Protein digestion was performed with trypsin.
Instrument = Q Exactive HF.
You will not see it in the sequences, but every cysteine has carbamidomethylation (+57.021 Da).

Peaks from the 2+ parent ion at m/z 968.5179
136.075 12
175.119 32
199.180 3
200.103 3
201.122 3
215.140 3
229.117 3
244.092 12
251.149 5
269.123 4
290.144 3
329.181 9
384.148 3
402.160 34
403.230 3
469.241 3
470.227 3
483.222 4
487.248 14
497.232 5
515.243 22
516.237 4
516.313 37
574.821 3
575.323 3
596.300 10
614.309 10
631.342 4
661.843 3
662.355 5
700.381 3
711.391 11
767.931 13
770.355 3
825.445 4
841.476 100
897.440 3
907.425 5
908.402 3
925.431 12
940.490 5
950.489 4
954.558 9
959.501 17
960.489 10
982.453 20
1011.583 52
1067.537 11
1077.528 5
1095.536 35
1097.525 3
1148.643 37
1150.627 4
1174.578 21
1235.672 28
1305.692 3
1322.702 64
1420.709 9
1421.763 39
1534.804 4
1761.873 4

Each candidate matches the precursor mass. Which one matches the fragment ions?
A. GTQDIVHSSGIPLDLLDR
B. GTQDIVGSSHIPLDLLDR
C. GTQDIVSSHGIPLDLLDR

Answer: C

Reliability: 90%
Ions assigned:
175.119	y1
201.122	int(DI-CO)
229.117	int(DI)
244.092	int(QD)
269.123	b3-H2O
290.144	y2
384.148	b4-H2O
402.160	b4
403.230	y3
483.222	b10-NH3^2
487.248	a5
497.232	b5-H2O
515.243	b5
516.313	y4
574.821	y10^2
575.323	y10^2 isotope
596.300	b6-H2O
614.309	b6
631.342	y5
711.391	y13^2
767.931	y14^2
770.355	b8-H2O
825.445	y15^2
841.476	y7
897.440	a9
907.425	b9-H2O
908.402	b9-NH3
925.431	b9
954.558	y8
959.501	parent-H2O^2
982.453	b10
1011.583	y9
1077.528	b11-H2O
1095.536	b11
1148.643	y10
1174.578	b12-H2O
1235.672	y11
1305.692	b13
1322.702	y12
1420.709	b14
1421.763	y13
1761.873	b17